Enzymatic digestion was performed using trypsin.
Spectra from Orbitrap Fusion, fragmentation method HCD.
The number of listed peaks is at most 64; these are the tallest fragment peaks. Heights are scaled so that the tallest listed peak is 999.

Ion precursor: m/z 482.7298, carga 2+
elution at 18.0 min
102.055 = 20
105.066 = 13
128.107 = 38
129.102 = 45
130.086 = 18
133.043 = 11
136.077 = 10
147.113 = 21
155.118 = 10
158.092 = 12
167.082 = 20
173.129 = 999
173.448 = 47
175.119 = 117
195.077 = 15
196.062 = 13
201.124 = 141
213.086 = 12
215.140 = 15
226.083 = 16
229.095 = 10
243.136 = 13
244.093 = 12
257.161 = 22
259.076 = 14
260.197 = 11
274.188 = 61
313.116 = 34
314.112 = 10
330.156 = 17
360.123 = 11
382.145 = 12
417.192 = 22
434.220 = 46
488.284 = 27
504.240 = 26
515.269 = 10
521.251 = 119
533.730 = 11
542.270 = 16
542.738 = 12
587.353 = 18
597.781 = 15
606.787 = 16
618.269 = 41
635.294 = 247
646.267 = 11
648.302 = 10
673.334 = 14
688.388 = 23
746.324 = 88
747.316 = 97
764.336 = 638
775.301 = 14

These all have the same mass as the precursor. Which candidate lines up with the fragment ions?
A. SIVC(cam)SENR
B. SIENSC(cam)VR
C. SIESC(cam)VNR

B, namely SIENSC(cam)VR.

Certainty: 99%
Matched peaks: y1 175.119 | y2 274.188 | y3 434.220 | y4 521.251 | y5 635.294 | y6 764.336 | b2 201.124 | y1-NH3 158.092 | y2-NH3 257.161 | y3-NH3 417.192 | y5-NH3 618.269 | y6-H2O 746.324 | y6-NH3 747.316 | a2 173.129 | int(IE-CO) 215.140 | int(EN-H2O) 226.083 | int(IE) 243.136 | int(EN) 244.093 | E immonium 102.055 | C(cam) immonium 133.043